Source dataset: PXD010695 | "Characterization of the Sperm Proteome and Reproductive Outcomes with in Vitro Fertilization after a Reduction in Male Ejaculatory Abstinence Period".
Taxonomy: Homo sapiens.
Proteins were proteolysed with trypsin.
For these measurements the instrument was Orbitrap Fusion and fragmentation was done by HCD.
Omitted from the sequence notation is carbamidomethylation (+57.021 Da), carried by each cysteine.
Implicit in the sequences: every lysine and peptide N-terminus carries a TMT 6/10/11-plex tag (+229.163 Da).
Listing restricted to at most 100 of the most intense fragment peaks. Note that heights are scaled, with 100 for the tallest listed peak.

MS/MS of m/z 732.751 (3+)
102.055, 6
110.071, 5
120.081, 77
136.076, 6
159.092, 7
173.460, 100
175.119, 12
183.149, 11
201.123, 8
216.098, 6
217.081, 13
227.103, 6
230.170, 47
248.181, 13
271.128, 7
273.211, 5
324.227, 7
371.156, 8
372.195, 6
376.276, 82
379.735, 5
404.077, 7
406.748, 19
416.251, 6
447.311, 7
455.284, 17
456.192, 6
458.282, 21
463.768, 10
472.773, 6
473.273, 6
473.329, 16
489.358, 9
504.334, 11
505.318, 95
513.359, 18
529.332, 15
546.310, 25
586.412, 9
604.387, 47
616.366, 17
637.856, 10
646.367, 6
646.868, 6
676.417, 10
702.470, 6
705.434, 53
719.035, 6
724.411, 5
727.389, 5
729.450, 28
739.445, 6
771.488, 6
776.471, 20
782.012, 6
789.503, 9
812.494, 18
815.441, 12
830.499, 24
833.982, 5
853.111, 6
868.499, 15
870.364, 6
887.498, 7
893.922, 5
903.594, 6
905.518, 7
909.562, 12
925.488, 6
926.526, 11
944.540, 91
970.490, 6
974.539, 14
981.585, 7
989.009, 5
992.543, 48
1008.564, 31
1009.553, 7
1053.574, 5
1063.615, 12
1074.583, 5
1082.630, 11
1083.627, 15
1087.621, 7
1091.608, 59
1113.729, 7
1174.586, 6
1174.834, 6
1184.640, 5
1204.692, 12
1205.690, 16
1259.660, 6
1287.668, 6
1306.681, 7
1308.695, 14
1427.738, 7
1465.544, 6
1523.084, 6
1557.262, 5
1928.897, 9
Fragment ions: 376.28 = y1 +K | 505.32 = y2 +E | 604.39 = y3 +V | 705.43 = y4 +T | 776.47 = y5 +A | 905.52 = y6 +E | 992.54 = y7 +S | 416.25 = b1 +W | 529.33 = b2 +I | 616.37 = b3 +S | 729.45 = b4 +L | 830.50 = b5 +T | 944.54 = b6 +N | 1091.61 = b7 +F | 1204.69 = b8 +I | 379.74 = y5-H2O++ | 887.50 = y6-H2O | 974.54 = y7-H2O | 1087.62 = y8-H2O | 812.49 = b5-H2O | 926.53 = b6-H2O | 1074.58 = b7-NH3 | 1063.62 = a7 | 201.12 = int(IS) | 216.10 = int(TN) | 217.08 = int(SE) | 102.06 = immonium E | 120.08 = immonium F | 159.09 = immonium W | 230.17 = cleaved tag | 1205.69 = b8 isotope
Putative peptide: WISLTNFISEATVEK, probability 99%
Mods: only the fixed ones; Explained intensity: 55%; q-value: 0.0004; Source protein: Protein AAR2 homolog (AAR2, Q9Y312); Location: 133-147; Order not shown by the fragments: none